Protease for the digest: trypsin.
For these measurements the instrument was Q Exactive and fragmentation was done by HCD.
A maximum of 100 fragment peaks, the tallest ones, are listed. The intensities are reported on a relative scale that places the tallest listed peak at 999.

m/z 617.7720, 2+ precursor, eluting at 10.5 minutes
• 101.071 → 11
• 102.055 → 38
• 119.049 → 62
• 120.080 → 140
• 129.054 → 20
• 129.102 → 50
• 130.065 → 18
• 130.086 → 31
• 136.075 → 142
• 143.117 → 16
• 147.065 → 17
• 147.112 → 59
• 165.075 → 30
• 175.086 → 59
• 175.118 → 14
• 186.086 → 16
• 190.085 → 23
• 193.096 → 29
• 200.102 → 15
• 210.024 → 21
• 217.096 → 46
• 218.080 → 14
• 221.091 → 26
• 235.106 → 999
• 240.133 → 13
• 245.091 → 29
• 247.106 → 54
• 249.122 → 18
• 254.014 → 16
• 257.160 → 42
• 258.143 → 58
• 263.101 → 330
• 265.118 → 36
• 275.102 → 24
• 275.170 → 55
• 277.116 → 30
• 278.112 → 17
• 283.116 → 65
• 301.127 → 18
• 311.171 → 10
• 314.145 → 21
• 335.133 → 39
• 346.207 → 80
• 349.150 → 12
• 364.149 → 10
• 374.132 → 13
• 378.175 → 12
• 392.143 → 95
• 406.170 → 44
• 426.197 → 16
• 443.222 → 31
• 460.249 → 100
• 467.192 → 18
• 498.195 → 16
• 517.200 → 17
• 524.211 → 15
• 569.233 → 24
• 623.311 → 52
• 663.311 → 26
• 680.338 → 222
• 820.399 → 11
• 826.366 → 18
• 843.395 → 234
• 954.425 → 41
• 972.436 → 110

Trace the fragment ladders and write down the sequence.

Given a precursor m/z of 617.7720 and a charge of 2+, the neutral mass equals 1233.529 Da.

y ladder (C-terminus first), start = water + proton (19.018):
y1 147.112: +128.094 = K
y2 275.170: +128.058 = Q
y3 346.207: +71.037 = A
y4 460.249: +114.042 = N
y5 623.311: +163.062 = Y
y6 680.338: +57.027 = G
y7 843.395: +163.057 = Y
y8 972.436: +129.041 = E
Remainder from the last y ion to MH+: 262.10 = a gap that could be D + F, or M + M

Take a proton (1.007) as the start and read the b series from the N-terminus:
b2 263.101: +262.094 = a gap that could be D + F, or M + M
b3 392.143: +129.042 = E

What the steps support is {262.094}EYGYNAQK; they leave the rest open.

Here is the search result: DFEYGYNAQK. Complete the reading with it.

The gap of 262.094 is DF, calculated 262.095.
The peptide's calculated mass is 1233.530 Da.

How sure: high
Labelled peaks: 147.112 (y1) | 275.170 (y2) | 346.207 (y3) | 460.249 (y4) | 623.311 (y5) | 680.338 (y6) | 843.395 (y7) | 972.436 (y8) | 263.101 (b2) | 392.143 (b3) | 129.102 (y1-H2O) | 130.086 (y1-NH3) | 257.160 (y2-H2O) | 258.143 (y2-NH3) | 443.222 (y4-NH3) | 663.311 (y6-NH3) | 826.366 (y7-NH3) | 954.425 (y8-H2O) | 245.091 (b2-H2O) | 374.132 (b3-H2O) | 235.106 (a2) | 364.149 (a3) | 186.086 (internal NA) | 193.096 (internal YG-CO) | 200.102 (internal AQ) | 221.091 (internal YG) | 249.122 (internal FE-CO) | 277.116 (internal FE) | 278.112 (internal YN) | 314.145 (internal NAQ) | 335.133 (internal GYN) | 349.150 (internal YNA) | 406.170 (internal GYNA) | 498.195 (internal YGYN) | 101.071 (imm Q) | 102.055 (imm E) | 120.080 (imm F) | 136.075 (imm Y)